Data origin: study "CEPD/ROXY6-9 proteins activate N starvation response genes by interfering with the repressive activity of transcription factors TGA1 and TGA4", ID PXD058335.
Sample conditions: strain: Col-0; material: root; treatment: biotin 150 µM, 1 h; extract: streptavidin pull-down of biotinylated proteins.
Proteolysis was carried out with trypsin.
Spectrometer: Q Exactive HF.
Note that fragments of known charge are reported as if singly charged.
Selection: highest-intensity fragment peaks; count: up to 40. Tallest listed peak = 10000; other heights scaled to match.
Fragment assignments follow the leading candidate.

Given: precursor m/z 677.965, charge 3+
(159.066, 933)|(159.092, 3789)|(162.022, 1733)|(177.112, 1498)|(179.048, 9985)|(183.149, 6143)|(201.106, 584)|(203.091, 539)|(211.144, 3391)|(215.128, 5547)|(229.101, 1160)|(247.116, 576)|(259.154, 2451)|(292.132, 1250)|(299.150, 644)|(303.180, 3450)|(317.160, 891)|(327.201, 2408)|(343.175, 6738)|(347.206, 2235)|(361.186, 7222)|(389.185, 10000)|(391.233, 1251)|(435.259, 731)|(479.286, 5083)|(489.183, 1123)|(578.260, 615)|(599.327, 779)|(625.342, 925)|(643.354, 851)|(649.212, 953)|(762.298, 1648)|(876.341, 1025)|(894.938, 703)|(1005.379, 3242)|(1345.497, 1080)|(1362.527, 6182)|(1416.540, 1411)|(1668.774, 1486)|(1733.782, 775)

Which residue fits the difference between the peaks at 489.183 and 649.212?
Between the peaks lies a gap of 160.029, matching cysteine (C) with carbamidomethylation, for which the residue mass is 160.031.

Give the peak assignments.
389.185: y3, 179.048: y1, 1362.527: b11, 183.149: int(PI-CO), 159.092: immonium W, 211.144: int(PI), 1005.379: b8, 762.298: b6, 1416.540: b12-NH3, 292.132: y2, 229.101: b2, 489.183: b4, 1345.497: b11-NH3, 876.341: b7, 649.212: b5, 599.327: y5, 201.106: a2

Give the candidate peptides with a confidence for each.
1. PMMEC(cam)LNEWNGAPIPIC(cam)	firm

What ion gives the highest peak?
m/z 389.185 = y3; the last 3 residues (PIC), charge 1+.